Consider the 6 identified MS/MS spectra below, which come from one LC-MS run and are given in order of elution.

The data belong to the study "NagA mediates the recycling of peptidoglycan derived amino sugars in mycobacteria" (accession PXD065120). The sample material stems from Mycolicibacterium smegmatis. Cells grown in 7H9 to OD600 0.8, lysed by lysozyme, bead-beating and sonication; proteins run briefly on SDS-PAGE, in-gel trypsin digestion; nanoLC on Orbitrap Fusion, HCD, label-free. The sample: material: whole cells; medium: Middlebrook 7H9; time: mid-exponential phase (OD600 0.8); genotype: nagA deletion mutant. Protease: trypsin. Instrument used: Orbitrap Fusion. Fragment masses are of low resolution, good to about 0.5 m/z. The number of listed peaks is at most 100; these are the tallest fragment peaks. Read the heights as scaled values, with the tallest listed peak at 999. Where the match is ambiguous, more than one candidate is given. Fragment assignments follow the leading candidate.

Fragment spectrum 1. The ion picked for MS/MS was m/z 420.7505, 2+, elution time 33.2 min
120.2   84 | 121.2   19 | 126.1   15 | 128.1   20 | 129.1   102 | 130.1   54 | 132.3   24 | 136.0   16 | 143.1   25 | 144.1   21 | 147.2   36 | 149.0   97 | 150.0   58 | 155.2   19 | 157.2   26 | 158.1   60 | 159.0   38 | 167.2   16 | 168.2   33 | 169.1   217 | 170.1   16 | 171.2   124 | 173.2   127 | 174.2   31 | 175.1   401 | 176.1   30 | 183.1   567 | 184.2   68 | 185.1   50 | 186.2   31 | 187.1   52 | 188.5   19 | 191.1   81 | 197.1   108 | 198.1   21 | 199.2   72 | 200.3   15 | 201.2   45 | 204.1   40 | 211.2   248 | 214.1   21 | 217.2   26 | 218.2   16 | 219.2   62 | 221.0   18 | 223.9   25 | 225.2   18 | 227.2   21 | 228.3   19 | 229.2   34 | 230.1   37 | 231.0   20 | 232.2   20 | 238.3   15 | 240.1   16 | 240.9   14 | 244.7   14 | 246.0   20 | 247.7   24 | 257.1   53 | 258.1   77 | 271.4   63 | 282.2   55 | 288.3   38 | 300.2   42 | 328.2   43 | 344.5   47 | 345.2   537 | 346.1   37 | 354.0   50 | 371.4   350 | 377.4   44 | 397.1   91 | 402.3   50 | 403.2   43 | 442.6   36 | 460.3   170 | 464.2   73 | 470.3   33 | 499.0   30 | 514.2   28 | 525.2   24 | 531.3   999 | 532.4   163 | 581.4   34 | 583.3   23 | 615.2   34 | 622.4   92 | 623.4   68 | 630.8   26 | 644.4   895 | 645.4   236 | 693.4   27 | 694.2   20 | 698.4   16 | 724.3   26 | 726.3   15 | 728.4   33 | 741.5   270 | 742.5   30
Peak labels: 175.1 y1 +R, 371.4 y3 +PV, 143.1 b2 +AA, 258.1 b3 +D, 230.1 a3
Sequence: AADIVPVR
Probability correct: 0.90
Elemental formula: C37H65N11O11; Error: -0.1 ppm; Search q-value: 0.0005; From protein: Primosomal protein (MSMEI_1644, I7G4K7)

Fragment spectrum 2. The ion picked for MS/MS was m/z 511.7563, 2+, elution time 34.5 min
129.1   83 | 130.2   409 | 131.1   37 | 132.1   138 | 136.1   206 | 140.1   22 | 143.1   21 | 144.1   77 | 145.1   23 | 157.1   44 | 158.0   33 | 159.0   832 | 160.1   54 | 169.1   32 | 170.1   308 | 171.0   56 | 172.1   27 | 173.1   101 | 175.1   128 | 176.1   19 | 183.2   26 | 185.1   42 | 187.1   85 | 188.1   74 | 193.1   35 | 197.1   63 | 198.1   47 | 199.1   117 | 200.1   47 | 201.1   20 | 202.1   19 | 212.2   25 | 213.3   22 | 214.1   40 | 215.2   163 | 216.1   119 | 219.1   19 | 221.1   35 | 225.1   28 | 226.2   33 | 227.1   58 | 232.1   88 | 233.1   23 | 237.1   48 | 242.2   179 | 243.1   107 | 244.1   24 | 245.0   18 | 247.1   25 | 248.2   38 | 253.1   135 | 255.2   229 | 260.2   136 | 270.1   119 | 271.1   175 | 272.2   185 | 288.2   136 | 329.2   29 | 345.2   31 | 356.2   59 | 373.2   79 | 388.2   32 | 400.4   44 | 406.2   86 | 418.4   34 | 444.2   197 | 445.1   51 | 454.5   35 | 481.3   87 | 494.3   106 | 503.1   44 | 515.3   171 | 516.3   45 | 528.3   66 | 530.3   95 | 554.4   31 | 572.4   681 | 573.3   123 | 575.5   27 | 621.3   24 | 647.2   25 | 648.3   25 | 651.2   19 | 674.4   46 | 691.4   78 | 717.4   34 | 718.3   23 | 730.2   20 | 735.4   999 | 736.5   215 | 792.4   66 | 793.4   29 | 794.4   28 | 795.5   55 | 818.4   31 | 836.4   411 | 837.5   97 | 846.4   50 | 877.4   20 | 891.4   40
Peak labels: 175.1 y1 +R, 272.2 y2 +P, 373.2 y3 +T, 444.2 y4 +A, 515.3 y5 +A, 572.4 y6 +G, 735.4 y7 +Y, 836.4 y8 +T, 288.2 b2 +WT, 157.1 y1-H2O, 255.2 y2-NH3, 356.2 y3-NH3, 554.4 y6-H2O, 717.4 y7-H2O, 818.4 y8-H2O, 270.1 b2-H2O, 260.2 a2, 136.1 imm Y, 445.1 y4 isotope, 516.3 y5 isotope, 573.3 y6 isotope, 736.5 y7 isotope, 837.5 y8 isotope
Sequence: WTYGAATPR
Probability correct: 0.99
Elemental formula: C47H67N13O13; Error: -0.1 ppm; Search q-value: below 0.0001; From protein: Leucine--tRNA ligase (leuS, A0R7H5)

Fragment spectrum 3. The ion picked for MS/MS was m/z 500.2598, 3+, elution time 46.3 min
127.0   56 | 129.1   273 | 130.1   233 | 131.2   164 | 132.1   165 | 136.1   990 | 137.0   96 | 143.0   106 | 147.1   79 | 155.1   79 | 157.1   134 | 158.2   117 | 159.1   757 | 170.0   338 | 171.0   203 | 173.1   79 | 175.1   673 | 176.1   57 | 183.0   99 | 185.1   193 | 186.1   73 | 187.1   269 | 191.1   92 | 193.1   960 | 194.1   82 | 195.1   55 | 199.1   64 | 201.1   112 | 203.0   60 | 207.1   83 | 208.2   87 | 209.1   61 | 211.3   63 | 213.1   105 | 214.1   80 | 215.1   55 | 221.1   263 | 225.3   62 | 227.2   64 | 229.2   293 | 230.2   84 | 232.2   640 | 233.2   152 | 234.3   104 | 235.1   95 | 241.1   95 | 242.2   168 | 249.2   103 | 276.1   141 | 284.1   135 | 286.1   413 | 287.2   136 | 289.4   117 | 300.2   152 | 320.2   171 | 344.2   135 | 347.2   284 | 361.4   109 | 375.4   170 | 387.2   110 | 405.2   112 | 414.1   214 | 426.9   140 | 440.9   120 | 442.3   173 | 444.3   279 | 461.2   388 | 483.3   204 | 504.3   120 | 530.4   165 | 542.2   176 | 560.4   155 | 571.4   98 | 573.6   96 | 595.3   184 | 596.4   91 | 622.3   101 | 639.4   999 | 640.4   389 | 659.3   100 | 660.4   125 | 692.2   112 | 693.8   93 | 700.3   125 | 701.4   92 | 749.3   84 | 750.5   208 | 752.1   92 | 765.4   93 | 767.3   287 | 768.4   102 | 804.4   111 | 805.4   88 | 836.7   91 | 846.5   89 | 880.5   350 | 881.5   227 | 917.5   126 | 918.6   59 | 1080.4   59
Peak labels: 175.1 y1 +R, 276.1 y2 +T, 405.2 y3 +E, 542.2 y4 +H, 639.4 y5 +P, 767.3 y6 +Q, 880.5 y7 +I, 440.9 y7^2, 221.1 b2 +GY, 225.3 b4^2 +ID, 157.1 y1-H2O, 622.3 y5-NH3, 193.1 a2, 136.1 imm Y, 640.4 y5 isotope, 768.4 y6 isotope, 881.5 y7 isotope
Sequence: GYIDAVIQPHETR
Probability correct: 0.99
Elemental formula: C66H103N19O21; Error: -0.0 ppm; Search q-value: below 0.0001; From protein: Propionyl-CoA carboxylase beta chain (MSMEG_6391, A0R616)

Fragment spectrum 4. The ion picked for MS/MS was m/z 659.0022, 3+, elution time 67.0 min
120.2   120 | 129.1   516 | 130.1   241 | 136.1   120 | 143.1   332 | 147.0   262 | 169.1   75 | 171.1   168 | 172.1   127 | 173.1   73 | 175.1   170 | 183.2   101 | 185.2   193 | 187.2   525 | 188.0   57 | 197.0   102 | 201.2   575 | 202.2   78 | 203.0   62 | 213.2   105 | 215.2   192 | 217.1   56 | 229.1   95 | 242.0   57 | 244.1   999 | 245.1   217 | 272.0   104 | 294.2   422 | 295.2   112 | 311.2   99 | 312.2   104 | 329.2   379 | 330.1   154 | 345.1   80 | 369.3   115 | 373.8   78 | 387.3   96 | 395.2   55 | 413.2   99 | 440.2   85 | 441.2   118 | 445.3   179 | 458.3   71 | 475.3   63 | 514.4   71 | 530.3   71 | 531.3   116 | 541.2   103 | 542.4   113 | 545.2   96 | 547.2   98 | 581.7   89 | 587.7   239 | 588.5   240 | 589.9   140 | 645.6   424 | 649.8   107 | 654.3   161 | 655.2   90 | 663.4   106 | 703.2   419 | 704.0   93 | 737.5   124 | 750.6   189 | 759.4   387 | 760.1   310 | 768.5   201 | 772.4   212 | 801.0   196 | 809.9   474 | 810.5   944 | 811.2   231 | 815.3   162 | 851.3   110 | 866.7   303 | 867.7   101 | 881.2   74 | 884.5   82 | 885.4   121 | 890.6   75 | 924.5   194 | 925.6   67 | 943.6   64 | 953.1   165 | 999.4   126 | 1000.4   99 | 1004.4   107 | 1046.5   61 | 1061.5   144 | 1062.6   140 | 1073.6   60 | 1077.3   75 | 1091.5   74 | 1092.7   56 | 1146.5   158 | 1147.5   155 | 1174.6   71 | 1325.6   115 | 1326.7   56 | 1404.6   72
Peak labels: 147.0 y1 +K, 294.2 y2 +F, 441.2 y3 +F, 542.4 y4 +T, 768.5 y6 +PE, 924.5 y7 +R, 1061.5 y8 +H, 531.3 y8^2, 1174.6 y9 +L, 645.6 y10^2 +D, 1404.6 y11 +D, 703.2 y11^2, 759.4 y12^2 +L, 809.9 y13^2 +T, 866.7 y14^2 +I, 244.1 b3 +AGD, 458.3 b5 +IT, 654.3 y5-NH3, 943.6 y16-H2O^2, 440.2 b5-H2O, 329.2 a4, 129.1 b2 or y1-H2O, 120.2 imm F, 655.2 y5-NH3 isotope, 925.6 y7 isotope
Sequence: AGDITLDDLHRPETFFK
Probability correct: 0.99
Elemental formula: C89H135N23O28; Error: +0.0 ppm; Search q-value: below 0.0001; From protein: NADH ubiquinone oxidoreductase 20 kDa subunit (MSMEI_2206, I7G634)

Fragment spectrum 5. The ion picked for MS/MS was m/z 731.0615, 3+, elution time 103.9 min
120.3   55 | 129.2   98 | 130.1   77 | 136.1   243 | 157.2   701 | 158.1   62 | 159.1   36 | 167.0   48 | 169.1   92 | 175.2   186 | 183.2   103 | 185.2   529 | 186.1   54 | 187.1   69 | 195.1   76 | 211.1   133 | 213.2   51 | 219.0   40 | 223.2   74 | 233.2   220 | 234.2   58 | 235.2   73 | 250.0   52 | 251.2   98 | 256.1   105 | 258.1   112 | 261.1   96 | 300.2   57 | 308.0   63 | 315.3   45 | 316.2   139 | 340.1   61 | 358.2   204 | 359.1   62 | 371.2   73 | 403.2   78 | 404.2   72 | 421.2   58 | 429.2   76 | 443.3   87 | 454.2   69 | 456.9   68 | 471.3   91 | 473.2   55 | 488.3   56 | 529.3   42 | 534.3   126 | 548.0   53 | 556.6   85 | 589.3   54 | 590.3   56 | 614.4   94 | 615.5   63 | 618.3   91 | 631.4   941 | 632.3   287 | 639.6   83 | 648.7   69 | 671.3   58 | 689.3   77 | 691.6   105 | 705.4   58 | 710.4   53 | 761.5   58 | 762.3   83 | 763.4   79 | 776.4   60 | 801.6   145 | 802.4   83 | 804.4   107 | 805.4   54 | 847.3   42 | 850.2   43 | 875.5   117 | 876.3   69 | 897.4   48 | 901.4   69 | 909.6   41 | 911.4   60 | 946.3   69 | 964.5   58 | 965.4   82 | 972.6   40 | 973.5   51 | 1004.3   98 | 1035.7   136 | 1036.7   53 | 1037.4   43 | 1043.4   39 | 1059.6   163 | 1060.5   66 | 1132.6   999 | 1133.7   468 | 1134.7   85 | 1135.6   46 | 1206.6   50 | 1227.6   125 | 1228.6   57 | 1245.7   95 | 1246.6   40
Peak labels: 175.2 y1 +R, 421.2 y3 +FV, 211.1 y3^2, 534.3 y4 +L, 631.4 y5 +P, 316.2 y5^2, 801.6 y7 +AV, 1035.7 y9 +AY, 1132.6 y10 +P, 1245.7 y11 +L, 875.5 y15^2, 1004.3 y18^2 +ADA, 185.2 b2 +AL, 256.1 b3 +A, 371.2 b4 +D, 589.3 b6 +AF, 1059.6 b10, 1227.6 b12 +PA, 157.2 a2 or y1-H2O, 614.4 b12^2 or y5-NH3, 136.1 imm Y, 632.3 y5 isotope, 802.4 y7 isotope, 1036.7 y9 isotope, 1060.5 b10 isotope, 1133.7 y10 isotope, 1228.6 b12 isotope, 1246.6 y11 isotope
Sequence: ALADAFYGHLPAYAVPLFVR
Probability correct: 0.99
Elemental formula: C107H155N25O25; Error: +0.0 ppm; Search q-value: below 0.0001; From protein: Fatty-acid-CoA ligase FadD6 (fadD6, I7GER0)

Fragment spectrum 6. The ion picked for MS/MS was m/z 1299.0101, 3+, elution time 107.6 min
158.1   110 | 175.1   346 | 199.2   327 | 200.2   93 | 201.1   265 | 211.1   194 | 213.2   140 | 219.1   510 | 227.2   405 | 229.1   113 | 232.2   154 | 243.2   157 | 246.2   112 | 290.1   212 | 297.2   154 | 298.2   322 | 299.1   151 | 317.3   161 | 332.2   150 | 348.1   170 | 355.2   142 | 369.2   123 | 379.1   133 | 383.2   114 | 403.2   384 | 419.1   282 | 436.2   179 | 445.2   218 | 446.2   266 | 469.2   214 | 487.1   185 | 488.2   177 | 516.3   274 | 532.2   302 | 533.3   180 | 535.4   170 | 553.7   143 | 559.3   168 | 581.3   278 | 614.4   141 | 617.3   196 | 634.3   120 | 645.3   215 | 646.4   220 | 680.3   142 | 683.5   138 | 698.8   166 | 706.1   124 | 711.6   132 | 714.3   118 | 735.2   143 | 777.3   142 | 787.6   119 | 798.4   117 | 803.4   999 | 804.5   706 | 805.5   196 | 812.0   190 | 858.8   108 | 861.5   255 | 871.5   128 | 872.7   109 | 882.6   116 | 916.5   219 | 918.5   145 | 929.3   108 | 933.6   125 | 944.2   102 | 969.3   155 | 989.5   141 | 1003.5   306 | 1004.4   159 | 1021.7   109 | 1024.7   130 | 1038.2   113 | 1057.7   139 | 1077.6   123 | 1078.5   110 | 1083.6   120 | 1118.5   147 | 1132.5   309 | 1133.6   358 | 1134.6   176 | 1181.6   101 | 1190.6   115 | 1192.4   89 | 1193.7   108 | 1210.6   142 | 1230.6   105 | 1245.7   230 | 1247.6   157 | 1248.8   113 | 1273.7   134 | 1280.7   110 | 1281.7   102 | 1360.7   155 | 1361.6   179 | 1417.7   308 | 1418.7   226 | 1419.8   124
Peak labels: 175.1 y1 +R, 246.2 y2 +A, 317.3 y3 +A, 446.2 y4 +E, 559.3 y5 +L, 803.4 y7 +PF, 916.5 y8 +L, 1003.5 y9 +S, 1132.5 y10 +E, 1245.7 y11 +I, 1360.7 y12 +D, 1417.7 y13 +G, 227.2 b2 +IL, 298.2 b3 +A, 445.2 b4 +M[Oxidation], 516.3 b5 +A, 645.3 b6 +E, 812.0 b16^2, 861.5 b17^2 +V, 1190.6 b24^2, 158.1 y1-NH3, 229.1 y2-NH3, 199.2 a2, 617.3 a6, 1004.4 y9 isotope, 1418.7 y13 isotope
Sequence: ILAM[Oxidation]AEPDAAGVRPDVVITEVGGTVGDIESLPFLEAAR
Probability correct: 0.99
Elemental formula: C171H280N44O57S; Error: +0.0 ppm; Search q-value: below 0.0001; From protein: CTP synthase (pyrG, A0QYQ7)